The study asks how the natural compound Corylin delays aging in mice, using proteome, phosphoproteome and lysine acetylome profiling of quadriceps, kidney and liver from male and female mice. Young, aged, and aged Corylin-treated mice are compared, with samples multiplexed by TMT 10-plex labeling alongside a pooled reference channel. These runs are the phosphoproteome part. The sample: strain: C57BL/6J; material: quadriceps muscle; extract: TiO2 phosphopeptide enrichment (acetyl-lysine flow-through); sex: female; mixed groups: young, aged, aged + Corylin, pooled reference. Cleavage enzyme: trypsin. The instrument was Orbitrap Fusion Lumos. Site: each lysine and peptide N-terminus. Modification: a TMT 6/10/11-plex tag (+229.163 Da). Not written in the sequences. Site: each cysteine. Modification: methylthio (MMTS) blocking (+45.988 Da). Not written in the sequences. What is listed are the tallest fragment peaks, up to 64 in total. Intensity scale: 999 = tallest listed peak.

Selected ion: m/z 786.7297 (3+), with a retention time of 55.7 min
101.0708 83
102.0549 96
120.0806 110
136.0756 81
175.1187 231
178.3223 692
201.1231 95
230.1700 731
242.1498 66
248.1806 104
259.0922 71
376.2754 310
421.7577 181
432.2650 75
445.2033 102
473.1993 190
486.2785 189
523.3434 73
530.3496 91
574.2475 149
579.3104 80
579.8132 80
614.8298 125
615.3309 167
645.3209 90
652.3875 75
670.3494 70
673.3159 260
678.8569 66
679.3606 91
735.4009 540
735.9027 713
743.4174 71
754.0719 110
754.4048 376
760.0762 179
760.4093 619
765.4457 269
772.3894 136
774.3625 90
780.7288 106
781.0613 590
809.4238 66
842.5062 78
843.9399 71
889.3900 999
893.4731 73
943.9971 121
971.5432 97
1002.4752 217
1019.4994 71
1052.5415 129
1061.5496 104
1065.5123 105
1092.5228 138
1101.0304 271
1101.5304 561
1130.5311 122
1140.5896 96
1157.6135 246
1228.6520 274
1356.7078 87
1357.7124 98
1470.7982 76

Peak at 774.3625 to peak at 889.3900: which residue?
Difference 115.0275, in line with aspartate (D) (residue mass 115.0269).

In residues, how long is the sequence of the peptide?
Length: 15 residues.

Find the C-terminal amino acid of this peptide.
It is arginine (R).

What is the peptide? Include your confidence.
Y(ph)TVTDLQAGEEYKFR
P(correct): 0.99

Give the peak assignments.
175.1187: y1; 842.5062: y4; 421.7577: y4++; 971.5432: y5; 486.2785: y5++; 1157.6135: y7; 579.3104: y7++; 1228.6520: y8; 614.8298: y8++; 1356.7078: y9; 678.8569: y9++; 735.4009: y10++; 473.1993: b1; 574.2475: b2; 673.3159: b3; 774.3625: b4; 889.3900: b5; 1002.4752: b6; 1130.5311: b7; 1140.5896: y7-NH3; 670.3494: y9-NH3++; 445.2033: a1; 645.3209: a3; 754.0719: p-H3PO4+++; 780.7288: p-H2O+++; 781.0613: p-NH3+++; 201.1231: int(TV); 242.1498: int(LQ); 259.0922: int(EE); 101.0708: imm. Q; 102.0549: imm. E; 120.0806: imm. F; 136.0756: imm. Y; 230.1700: intact tag; 579.8132: y7++ M+1; 615.3309: y8++ M+1; 679.3606: y9++ M+1; 735.9027: y10++ M+1; 1357.7124: y9 M+1

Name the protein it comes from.
Titin (Ttn, A2ASS6), residues 30102 to 30116.

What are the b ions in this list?
b1, b2, b3, b4, b5, b6 and b7.

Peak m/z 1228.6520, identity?
It is y8 at m/z 1228.6520: the last 8 residues (AGEEYKFR), charge 1+.

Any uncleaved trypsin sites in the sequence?
1 missed, following K13.